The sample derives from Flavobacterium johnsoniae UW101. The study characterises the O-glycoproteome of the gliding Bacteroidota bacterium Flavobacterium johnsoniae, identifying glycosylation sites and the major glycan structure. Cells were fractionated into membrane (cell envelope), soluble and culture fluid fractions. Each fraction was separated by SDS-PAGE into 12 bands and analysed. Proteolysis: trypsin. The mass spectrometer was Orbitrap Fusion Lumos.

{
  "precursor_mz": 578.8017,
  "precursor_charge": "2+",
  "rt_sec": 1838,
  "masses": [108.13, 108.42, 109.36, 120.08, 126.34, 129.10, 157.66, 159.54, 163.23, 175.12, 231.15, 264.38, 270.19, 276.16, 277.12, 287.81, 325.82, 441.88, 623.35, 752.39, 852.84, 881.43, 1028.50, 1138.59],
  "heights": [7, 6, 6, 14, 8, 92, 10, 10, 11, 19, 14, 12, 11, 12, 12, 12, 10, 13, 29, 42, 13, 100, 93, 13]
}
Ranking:
  KFEEFLTSR (confidence 99%)
Formula: C53H81N13O16
Explained intensity: 54%
Protein: Small ribosomal subunit protein bS6 (rpsF, A5FE77)
Protein positions: 25-33
Neutral mass: 1155.589 Da
Cleavage: one end was not made by the enzyme
What each peak is: 175.12 (y1), 623.35 (y5), 752.39 (y6), 881.43 (y7), 1028.50 (y8), 277.12 (int. FE), 120.08 (imm. F)